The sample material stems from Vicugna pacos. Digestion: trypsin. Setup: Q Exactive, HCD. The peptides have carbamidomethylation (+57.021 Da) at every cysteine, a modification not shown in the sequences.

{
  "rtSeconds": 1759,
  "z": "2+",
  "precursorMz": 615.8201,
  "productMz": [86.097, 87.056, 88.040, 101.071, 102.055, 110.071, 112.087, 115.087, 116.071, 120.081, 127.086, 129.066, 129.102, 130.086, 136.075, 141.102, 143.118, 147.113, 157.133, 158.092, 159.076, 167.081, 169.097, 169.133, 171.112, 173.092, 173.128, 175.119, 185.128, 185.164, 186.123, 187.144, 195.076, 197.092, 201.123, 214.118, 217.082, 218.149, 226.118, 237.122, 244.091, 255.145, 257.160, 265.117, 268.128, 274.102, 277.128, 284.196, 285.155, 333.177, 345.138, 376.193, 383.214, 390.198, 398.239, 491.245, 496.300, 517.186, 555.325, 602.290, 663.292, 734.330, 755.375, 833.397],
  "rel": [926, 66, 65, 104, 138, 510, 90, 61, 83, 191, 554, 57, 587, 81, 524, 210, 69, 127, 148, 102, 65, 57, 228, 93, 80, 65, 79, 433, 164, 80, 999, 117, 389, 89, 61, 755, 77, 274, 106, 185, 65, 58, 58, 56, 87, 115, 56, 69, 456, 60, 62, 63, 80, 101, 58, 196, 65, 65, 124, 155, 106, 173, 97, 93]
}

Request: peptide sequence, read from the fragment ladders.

Precursor at m/z 615.8201 and 2+, hence neutral mass 1229.626 Da.

y series, read from the C-terminus, beginning at water plus a proton (19.018):
y1 147.113: +128.095 = K
y2 218.149: +71.036 = A
y3 333.177: +115.028 = D
y4 390.198: +57.021 = G
y5 491.245: +101.047 = T
y7 663.292: +172.047 = possibly D + G (order not shown)
y8 734.330: +71.038 = A
y9 833.397: +99.067 = V
From the last y ion up to MH+: 397.24 = residues not identified by this step

Take a proton (1.007) as the start and read the b series from the N-terminus:
b2 214.118: +213.111 = possibly G + R, or N + V (order not shown)
b3 285.155: +71.037 = A
b4 398.239: +113.084 = L/I

So far the sequence reads <gap 213.111>ALVA<gap 172.047>TGDAK, with masses in place of the unread parts. Any L could be I.

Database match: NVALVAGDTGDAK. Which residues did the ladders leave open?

- NV: calculated 213.111, observed 213.111
- GD: calculated 172.048, observed 172.047
Calculated mass 1229.625 Da; observed 1229.626 Da.

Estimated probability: 99%
Ion assignments:
- 147.113: y1
- 218.149: y2
- 333.177: y3
- 390.198: y4
- 491.245: y5
- 663.292: y7
- 734.330: y8
- 833.397: y9
- 214.118: b2
- 285.155: b3
- 398.239: b4
- 129.102: y1-18
- 130.086: y1-17
- 201.123: y2-17
- 197.092: b2-17
- 268.128: b3-17
- 87.056: a1
- 186.123: a2
- 257.160: a3
- 101.071: int(AG-28)
- 129.066: int(AG)
- 143.118: int(VA-28)
- 157.133: int(AL-28)
- 159.076: int(TG)
- 171.112: int(VA)
- 185.128: int(AL)
- 217.082: int(DT)
- 244.091: int(AGD)
- 274.102: int(GDT)
- 284.196: int(VAL)
- 345.138: int(AGDT)
- 86.097: Imm-L/I
- 88.040: Imm-D